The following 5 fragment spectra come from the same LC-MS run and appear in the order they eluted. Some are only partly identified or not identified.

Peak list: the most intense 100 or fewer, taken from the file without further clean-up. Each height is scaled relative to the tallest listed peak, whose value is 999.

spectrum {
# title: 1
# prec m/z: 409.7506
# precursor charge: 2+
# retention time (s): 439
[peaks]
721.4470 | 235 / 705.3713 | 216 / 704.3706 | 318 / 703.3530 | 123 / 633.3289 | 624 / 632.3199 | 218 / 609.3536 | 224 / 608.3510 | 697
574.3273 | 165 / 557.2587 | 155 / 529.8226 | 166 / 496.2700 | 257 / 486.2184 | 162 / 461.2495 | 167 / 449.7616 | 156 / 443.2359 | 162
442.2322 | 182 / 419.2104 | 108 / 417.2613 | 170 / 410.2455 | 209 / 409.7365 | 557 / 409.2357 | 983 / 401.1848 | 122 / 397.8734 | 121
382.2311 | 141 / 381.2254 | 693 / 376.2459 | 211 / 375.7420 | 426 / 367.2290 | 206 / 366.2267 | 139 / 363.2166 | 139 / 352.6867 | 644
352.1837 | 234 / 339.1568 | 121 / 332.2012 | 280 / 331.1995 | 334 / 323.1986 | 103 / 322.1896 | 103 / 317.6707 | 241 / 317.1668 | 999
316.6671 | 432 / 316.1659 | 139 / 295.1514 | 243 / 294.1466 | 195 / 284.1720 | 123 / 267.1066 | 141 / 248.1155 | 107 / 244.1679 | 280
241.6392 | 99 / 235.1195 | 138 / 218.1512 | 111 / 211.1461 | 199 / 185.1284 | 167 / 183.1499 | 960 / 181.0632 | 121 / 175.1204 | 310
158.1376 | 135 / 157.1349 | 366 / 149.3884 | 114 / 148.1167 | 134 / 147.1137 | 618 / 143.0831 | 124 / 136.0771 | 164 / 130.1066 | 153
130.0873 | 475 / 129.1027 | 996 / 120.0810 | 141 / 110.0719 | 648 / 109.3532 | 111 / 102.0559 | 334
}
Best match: no peptide assigned

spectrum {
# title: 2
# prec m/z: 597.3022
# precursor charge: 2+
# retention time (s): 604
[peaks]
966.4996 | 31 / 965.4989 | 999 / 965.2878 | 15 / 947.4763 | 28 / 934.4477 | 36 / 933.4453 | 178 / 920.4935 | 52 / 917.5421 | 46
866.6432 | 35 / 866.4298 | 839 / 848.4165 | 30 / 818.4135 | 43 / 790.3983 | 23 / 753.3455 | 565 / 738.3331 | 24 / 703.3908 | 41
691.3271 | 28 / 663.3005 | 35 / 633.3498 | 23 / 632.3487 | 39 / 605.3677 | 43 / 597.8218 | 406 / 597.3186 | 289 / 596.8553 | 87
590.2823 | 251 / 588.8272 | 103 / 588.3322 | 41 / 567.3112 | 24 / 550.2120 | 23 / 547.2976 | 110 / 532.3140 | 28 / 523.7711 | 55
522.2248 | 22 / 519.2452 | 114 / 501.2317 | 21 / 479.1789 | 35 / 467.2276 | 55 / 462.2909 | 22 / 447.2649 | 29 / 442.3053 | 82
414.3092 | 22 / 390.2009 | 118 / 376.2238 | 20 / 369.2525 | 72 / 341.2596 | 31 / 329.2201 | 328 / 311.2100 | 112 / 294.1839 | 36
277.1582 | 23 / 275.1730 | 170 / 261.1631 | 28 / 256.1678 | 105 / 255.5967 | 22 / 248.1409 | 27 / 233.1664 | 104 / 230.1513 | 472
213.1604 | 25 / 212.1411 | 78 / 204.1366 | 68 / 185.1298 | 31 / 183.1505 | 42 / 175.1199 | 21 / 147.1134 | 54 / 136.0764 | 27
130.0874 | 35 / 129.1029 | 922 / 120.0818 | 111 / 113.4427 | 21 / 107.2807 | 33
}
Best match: FLDDATGKGNR
Estimated confidence: 90%
Other possibilities: n/a
Precursor mass error: +5.2 ppm
Cleavages seen: 8 of 10
Residues whose order the peaks leave open: G7-K8, G9-N10
Peak identities:
| m/z | ion |
|---|---|
| 933.4453 | y9 |
| 120.0818 | imm(F) |
| 233.1664 | a2 |
| 523.7711 | y10^2+ |
| 467.2276 | y9^2+ |
| 818.4135 | y8 |
| 703.3908 | y7 |
| 632.3487 | y6 |
| 934.4477 | y9 iso1 |
| 663.3005 | b6 |
| 848.4165 | b8 |
| 261.1631 | b2 |
| 633.3498 | y6 iso1 |
| 175.1199 | y1 |
| 501.2317 | b10-H2O^2+ |

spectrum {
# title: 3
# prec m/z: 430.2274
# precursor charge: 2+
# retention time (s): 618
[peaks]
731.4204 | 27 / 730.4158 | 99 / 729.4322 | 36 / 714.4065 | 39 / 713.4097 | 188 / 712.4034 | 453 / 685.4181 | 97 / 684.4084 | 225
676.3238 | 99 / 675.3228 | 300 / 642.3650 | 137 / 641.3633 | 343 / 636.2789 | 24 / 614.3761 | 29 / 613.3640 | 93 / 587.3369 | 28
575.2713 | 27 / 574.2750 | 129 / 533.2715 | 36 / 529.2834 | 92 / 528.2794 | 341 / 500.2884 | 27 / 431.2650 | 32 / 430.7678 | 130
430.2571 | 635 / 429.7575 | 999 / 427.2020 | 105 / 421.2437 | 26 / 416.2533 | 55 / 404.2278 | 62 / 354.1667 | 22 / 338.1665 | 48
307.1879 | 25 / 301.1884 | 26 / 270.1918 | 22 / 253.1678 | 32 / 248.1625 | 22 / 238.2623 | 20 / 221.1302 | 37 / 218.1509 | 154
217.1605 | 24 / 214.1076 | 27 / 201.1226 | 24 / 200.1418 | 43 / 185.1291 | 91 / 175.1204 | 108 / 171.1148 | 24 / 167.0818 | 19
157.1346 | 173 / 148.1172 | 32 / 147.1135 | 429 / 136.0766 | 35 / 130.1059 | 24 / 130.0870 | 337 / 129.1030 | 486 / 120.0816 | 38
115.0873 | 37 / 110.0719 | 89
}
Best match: ALTFHDR
Estimated confidence: 55%
Other possibilities: anything else (confidence 45%)
Peak identities:
| m/z | ion |
|---|---|
| 675.3228 | y5 |
| 157.1346 | a2 |
| 574.2750 | y4 |
| 175.1204 | y1 |
| 427.2020 | y3 |
| 676.3238 | y5 iso1 |
| 185.1291 | b2 |
| 110.0719 | imm(H) |
| 338.1665 | y5^2+ |
| 120.0816 | imm(F) |

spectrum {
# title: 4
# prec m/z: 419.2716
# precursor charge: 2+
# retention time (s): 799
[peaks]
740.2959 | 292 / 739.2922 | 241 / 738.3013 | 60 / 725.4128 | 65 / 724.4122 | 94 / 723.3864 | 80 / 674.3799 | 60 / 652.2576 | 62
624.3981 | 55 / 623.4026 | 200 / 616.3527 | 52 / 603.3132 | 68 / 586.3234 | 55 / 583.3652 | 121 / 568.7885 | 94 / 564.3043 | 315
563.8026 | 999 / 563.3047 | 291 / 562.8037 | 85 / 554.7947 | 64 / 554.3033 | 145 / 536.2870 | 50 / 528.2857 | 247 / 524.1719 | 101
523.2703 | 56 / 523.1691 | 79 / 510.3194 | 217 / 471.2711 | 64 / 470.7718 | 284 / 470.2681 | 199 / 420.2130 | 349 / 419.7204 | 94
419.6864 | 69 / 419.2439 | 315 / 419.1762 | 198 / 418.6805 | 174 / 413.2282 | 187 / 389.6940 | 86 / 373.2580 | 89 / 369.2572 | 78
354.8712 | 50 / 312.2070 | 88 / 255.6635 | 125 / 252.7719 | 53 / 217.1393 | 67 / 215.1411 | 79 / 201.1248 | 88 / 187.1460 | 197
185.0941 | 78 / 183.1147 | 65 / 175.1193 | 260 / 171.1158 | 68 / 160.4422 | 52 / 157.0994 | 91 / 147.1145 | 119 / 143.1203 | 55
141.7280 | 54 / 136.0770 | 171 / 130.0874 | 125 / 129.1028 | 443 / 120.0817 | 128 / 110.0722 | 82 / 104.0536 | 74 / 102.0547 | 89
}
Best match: TLLHVVR
Estimated confidence: 40%
Other possibilities: anything else (confidence 60%)
Peak identities:
| m/z | ion |
|---|---|
| 175.1193 | y1 |
| 510.3194 | y4 |
| 623.4026 | y5 |
| 187.1460 | a2 |
| 255.6635 | y4^2+ |
| 373.2580 | y3 |
| 312.2070 | y5^2+ |
| 110.0722 | imm(H) |
| 215.1411 | b2 |

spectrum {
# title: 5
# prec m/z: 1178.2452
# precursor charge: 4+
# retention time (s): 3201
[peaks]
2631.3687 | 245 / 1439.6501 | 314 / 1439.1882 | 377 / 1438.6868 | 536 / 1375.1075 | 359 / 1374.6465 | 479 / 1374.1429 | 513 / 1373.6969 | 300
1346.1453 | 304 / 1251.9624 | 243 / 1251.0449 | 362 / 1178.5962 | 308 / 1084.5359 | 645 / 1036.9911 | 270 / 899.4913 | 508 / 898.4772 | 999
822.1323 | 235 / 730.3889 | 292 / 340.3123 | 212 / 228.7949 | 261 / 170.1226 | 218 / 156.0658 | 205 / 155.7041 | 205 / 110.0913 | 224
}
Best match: unidentified

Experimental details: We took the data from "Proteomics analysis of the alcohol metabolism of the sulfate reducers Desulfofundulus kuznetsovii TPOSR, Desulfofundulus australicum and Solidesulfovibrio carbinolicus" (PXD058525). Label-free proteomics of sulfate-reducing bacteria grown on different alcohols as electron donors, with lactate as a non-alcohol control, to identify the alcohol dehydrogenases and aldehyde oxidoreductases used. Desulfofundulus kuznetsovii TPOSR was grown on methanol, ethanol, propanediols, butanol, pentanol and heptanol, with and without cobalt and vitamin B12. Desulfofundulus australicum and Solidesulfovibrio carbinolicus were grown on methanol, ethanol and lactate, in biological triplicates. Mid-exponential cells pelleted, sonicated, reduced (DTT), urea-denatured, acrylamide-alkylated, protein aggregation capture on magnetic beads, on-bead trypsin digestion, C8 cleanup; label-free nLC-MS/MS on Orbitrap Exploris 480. Sample details: material: cells; genotype: wild type; treatment: electron donor: ethanol; dose: 20 mM; medium: sulfate basal medium with cobalt and vitamin B12; time: mid-exponential phase. Proteolysis: trypsin. Which instrument and fragmentation? Orbitrap Exploris 480 and HCD.